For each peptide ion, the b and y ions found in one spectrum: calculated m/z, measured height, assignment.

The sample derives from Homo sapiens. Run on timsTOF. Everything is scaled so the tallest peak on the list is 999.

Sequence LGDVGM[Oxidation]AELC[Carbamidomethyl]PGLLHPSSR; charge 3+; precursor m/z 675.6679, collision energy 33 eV
385.208 708 = b_4
446.236 434 = y_4
482.272 999 = y_9++
562.287 797 = y_10++
583.295 535 = y_5
589.265 440 = b_6
683.351 660 = y_12++
696.379 309 = y_6
718.869 696 = y_13++
789.345 535 = b_8
792.387 428 = y_14++
820.898 791 = y_15++
902.429 375 = b_9
956.456 773 = y_18++
1062.459 285 = b_10
1216.534 518 = b_12

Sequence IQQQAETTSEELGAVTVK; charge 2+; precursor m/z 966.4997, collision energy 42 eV
242.150 355 = b_2
246.181 566 = y_2
347.229 385 = y_3
370.208 313 = b_3
446.297 572 = y_4
498.267 541 = b_4
517.334 223 = y_5
569.304 999 = b_5
574.356 541 = y_6
687.440 211 = y_7
698.347 518 = b_6
799.394 223 = b_7
816.483 493 = y_8
900.442 175 = b_8
945.525 337 = y_9
987.474 289 = b_9
1032.557 223 = y_10
1116.517 241 = b_10
1133.605 373 = y_11
1234.652 217 = y_12
1245.559 361 = b_11
1358.643 223 = b_12
1363.695 554 = y_13
1434.732 199 = y_14
1486.702 253 = b_14
1562.791 156 = y_15
1585.770 277 = b_15

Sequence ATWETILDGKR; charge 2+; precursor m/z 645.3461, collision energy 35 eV
359.171 174 = b_3
360.235 349 = y_3
475.262 137 = y_4
488.214 282 = b_4
588.346 365 = y_5
589.262 225 = b_5
701.430 285 = y_6
702.346 117 = b_6
802.478 999 = y_7
931.521 295 = y_8
1117.600 188 = y_9

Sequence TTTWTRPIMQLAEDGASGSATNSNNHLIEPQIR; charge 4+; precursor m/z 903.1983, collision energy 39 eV
513.314 999 = y_4
591.277 254 = b_5
642.357 217 = y_5
665.353 456 = b_11++
803.918 621 = y_14++
868.525 212 = y_7
875.945 621 = y_16++
886.935 285 = b_16++
919.461 290 = y_17++
983.490 269 = y_19++
1002.478 637 = b_19++
1041.004 316 = y_20++
1088.556 326 = b_9
1400.735 280 = b_12

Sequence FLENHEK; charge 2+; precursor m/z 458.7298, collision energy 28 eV
261.160 95 = b_2
276.155 93 = y_2
390.202 189 = b_3
413.214 351 = y_3
527.257 830 = y_4
641.304 95 = b_5
656.300 999 = y_5
769.384 347 = y_6
770.347 268 = b_6

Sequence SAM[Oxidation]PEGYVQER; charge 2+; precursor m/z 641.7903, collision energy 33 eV
304.162 68 = y_2
306.112 106 = b_3
403.165 87 = b_4
432.220 122 = y_3
531.289 226 = y_4
532.207 56 = b_5
589.229 45 = b_6
694.352 93 = y_5
751.373 255 = y_6
752.292 70 = b_7
880.416 124 = y_7
977.469 999 = y_8
979.419 57 = b_9
1124.504 72 = y_9

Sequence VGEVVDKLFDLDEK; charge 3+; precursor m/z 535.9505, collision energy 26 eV
286.140 304 = b_3
391.182 413 = y_3
504.266 319 = y_4
504.274 543 = y_8++
551.793 558 = b_10++
561.787 999 = y_9++
611.322 282 = y_10++
619.293 290 = y_5
660.856 572 = y_11++
725.377 818 = y_12++
727.398 558 = b_7
753.888 956 = y_13++
766.362 536 = y_6
840.483 528 = b_8
1007.541 384 = y_8
1102.578 261 = b_10
1122.568 463 = y_9

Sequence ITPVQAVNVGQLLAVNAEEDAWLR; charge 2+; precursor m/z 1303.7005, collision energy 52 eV
288.203 307 = y_2
474.282 504 = y_3
539.319 521 = b_5
545.319 307 = y_4
709.424 230 = b_7
789.389 265 = y_6
823.467 196 = b_8
918.432 606 = y_7
922.536 965 = b_9
979.557 580 = b_10
989.469 623 = y_8
1103.512 282 = y_9
1107.616 495 = b_11
1220.700 265 = b_12
1273.617 999 = y_11
1503.889 470 = b_15
1627.844 324 = y_14

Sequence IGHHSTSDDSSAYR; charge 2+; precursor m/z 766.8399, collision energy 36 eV
308.172 999 = b_3
445.231 566 = b_4
583.283 821 = y_5
698.310 455 = y_6
900.369 611 = y_8
1088.449 377 = y_10

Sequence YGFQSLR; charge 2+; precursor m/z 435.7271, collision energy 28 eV
221.092 285 = b_2
288.203 288 = y_2
375.235 711 = y_3
503.294 803 = y_4
583.251 166 = b_5
650.362 999 = y_5
707.383 897 = y_6